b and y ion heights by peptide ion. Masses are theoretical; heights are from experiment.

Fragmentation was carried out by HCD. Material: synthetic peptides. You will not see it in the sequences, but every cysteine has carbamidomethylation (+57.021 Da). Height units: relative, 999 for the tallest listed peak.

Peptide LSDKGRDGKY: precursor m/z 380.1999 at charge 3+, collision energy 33
182.0812	549	y1
201.1234	71	b2
310.1761	153	y2
367.1976	163	y3
412.2247	449	y7++
469.7382	316	y8++
513.2542	788	y9++
638.3256	68	y5
695.3471	999	y6
823.4421	325	y7

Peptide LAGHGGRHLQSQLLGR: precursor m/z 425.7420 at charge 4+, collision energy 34
173.1159	24	y3++
175.1190	315	y1
185.1284	127	b2
232.1404	567	y2
242.1499	51	b3
325.1801	18	b7++
343.1897	58	b10+++
345.2245	999	y3
372.2003	36	b11+++
379.2088	70	b4
393.7095	313	b8++
450.2516	159	b9++
458.3085	664	y4
486.9394	292	y13+++
493.2518	16	b6
505.9466	89	y14+++
514.2808	317	b10++
529.6256	159	y15+++
557.7969	229	b11++
586.3671	80	y5
621.8262	193	b12++
632.8653	74	y11++
649.3528	129	b7
661.3760	739	y12++
673.3992	213	y6
678.3682	30	b13++
729.9055	32	y13++
758.4162	49	y14++
786.4118	124	b8
801.4577	83	y7
899.4958	29	b9
914.5418	17	y8
1051.6007	33	y9

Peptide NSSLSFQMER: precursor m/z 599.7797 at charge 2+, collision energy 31
175.1190	232	y1
202.0822	525	b2
289.1143	88	b3
304.1616	56	y2
355.6682	26	y5++
402.1983	16	b4
435.2020	153	y3
455.7262	22	y7++
489.2303	16	b5
563.2606	235	y4
710.3290	339	y5
797.3610	999	y6
910.4451	357	y7
997.4772	470	y8
1084.5092	37	y9

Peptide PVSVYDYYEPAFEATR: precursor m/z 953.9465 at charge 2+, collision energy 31
175.1190	72	y1
197.1284	441	b2
276.1666	23	y2
284.1605	665	b3
347.2037	135	y3
383.2289	248	b4
476.2463	75	y4
546.2922	81	b5
623.3148	54	y5
661.3192	231	b6
694.3519	44	y6
791.4046	999	y7
824.3825	74	b7
920.4472	390	y8
987.4458	28	b8
1083.5105	574	y9
1116.4884	27	b9
1246.5739	516	y10
1361.6008	580	y11
1524.6642	691	y12
1623.7325	144	y13
1710.7646	343	y14
1809.8330	25	y15

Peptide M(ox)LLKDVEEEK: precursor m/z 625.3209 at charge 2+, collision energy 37
147.1128	891	y1
261.1267	934	b2
276.1554	722	y2
374.2108	790	b3
405.1980	311	y3
423.2255	21	b7++
438.7191	183	y7++
495.2611	169	y8++
502.3058	24	b4
534.2406	360	y4
551.8032	146	y9++
617.3327	222	b5
633.3090	505	y5
716.4011	108	b6
748.3359	999	y6
845.4437	104	b7
876.4309	944	y7
974.4863	69	b8
989.5150	708	y8
1102.5990	80	y9